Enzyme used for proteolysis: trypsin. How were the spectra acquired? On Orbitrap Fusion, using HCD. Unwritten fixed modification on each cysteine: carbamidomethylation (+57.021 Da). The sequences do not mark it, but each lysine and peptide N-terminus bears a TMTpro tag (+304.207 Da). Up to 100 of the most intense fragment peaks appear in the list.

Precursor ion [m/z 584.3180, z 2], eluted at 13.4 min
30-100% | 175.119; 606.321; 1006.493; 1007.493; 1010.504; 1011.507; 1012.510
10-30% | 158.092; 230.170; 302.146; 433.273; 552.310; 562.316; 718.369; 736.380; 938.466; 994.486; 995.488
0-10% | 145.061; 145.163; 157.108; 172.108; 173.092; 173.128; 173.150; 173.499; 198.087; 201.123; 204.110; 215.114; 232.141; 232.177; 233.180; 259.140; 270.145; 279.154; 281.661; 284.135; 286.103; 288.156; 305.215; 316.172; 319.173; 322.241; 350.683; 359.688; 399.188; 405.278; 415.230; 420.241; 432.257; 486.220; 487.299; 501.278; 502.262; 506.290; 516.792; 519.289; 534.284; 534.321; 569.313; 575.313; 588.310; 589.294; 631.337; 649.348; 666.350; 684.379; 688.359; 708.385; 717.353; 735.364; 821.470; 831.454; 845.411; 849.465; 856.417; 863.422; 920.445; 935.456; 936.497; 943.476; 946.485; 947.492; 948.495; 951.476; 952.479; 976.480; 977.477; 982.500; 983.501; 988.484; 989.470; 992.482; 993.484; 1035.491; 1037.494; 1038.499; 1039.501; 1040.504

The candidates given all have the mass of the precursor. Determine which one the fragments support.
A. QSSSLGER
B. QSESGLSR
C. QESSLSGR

C

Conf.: secure
Peak assignments:
mz,ion
157.108,y1-H2O
158.092,y1-NH3
175.119,y1
215.114,y2-NH3
232.141,y2
270.145,SSL-H2O internal
288.156,SSL internal
302.146,y3-NH3
305.215,tag ion
319.173,y3
405.278,a1
415.230,y4-NH3
432.257,y4
433.273,b1
501.278,y5-H2O
502.262,y5-NH3
519.289,y5
534.321,a2
562.316,b2
575.313,precursor-H2O^2+
588.310,y6-H2O
589.294,y6-NH3
606.321,y6
631.337,b3-H2O
649.348,b3
708.385,a4
717.353,y7-H2O
718.369,b4-H2O
735.364,y7
736.380,b4
821.470,a5
831.454,b5-H2O
849.465,b5
936.497,b6